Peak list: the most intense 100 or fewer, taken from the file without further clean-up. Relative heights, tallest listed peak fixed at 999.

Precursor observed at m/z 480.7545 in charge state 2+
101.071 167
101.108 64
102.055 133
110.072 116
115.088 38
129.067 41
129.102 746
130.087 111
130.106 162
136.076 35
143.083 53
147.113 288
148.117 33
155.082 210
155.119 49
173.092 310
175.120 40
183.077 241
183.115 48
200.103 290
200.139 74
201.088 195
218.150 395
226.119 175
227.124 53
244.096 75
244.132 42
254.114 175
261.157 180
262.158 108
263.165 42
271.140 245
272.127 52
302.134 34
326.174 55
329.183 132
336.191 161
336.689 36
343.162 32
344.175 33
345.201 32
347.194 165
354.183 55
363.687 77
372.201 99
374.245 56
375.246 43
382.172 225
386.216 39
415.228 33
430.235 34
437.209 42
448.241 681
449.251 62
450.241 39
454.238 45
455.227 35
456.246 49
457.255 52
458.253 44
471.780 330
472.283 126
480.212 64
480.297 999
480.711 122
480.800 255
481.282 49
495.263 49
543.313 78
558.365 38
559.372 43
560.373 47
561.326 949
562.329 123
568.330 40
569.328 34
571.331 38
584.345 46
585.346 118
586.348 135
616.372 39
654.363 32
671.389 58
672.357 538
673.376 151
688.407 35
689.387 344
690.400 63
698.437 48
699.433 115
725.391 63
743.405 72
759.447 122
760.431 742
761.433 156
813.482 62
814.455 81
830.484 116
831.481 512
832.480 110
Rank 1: EAAQLTEAK
Conf.: 0.99
Share of listed intensity explained: 58%; From protein: Signal recognition particle 54 kDa protein (srp54, Q6LX03); Residues: 361-369; Taxon: Methanococcus maripaludis; Neutral mass: 959.494 Da; Residues whose order the peaks leave open: E1-A2
Ions assigned: 101.07 [imm. Q]; 101.11 [imm. K]; 102.06 [a1]; 115.09 [AA-CO internal]; 129.10 [y1-H2O]; 130.09 [y1-NH3]; 130.11 [y1-H2O isotope]; 143.08 [AA internal]; 147.11 [y1]; 148.12 [y1 isotope]; 173.09 [a2]; 183.08 [b2-H2O]; 200.10 [AQ internal]; 200.14 [y2-H2O]; 201.09 [b2]; 218.15 [y2]; 244.13 [a3]; 254.11 [b3-H2O]; 271.14 [AAQ internal]; 272.13 [b3]; 302.13 [TEA internal]; 329.18 [y3-H2O]; 336.19 [y6-H2O++]; 336.69 [y6-H2O++ isotope]; 345.20 [y6++]; 347.19 [y3]; 372.20 [y7-NH3++]; 382.17 [b4-H2O]; 430.24 [y4-H2O]; 448.24 [y4]; 495.26 [b5-H2O]; 543.31 [y5-H2O]; 561.33 [y5]; 562.33 [y5 isotope]; 672.36 [y6-NH3]; 689.39 [y6]; 743.41 [y7-NH3]; 760.43 [y7]; 761.43 [y7 isotope]

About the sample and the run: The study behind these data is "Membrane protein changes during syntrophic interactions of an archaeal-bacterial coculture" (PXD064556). Species in the dataset: Nitratidesulfovibrio vulgaris str. Hildenborough and Methanococcus maripaludis S2. Conditions of this sample: treatment: monoculture; material: whole cells; medium: CCMA medium, anaerobic, 37 °C; time: stationary phase. Proteins were subjected to digestion with trypsin. Fragmentation: HCD; instrument: Orbitrap Exploris 480.